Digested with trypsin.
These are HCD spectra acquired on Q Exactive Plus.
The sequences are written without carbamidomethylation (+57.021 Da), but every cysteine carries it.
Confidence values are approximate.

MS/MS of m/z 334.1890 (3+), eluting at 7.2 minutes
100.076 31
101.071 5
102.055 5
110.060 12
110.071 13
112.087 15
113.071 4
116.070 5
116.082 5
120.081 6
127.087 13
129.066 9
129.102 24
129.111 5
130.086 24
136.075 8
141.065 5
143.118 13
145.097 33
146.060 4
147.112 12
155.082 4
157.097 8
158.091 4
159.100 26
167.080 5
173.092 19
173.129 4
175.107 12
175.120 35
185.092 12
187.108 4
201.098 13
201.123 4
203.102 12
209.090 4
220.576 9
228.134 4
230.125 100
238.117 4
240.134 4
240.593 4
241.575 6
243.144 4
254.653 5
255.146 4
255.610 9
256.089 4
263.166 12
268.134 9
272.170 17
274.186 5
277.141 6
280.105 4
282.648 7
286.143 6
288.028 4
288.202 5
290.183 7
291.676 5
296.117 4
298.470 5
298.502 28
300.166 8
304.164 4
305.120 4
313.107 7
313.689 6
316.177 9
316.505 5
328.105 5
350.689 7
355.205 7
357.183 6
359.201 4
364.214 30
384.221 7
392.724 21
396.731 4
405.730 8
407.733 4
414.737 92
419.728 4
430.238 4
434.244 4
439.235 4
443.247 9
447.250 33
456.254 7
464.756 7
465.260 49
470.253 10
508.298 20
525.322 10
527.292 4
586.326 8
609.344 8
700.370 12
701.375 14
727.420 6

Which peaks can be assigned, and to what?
[(112.087, "imm(R-NH3)"), (145.097, "a2"), (155.082, "b2-H2O"), (158.091, "y1-NH3"), (173.092, "b2"), (175.120, "y1"), (243.144, "y6^3"), (254.653, "y4-NH3^2"), (255.146, "y2-NH3"), (263.166, "y4^2"), (272.170, "y2"), (313.689, "y5^2"), (355.205, "y6-H2O^2"), (364.214, "y6^2"), (405.730, "y7-H2O^2"), (414.737, "y7^2"), (456.254, "y8-H2O^2"), (465.260, "y8^2"), (508.298, "y4-NH3"), (525.322, "y4"), (609.344, "y5-NH3"), (727.420, "y6")]

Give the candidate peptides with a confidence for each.
ATTTTPRPR
Estimated probability: 0.99
Also possible: n/a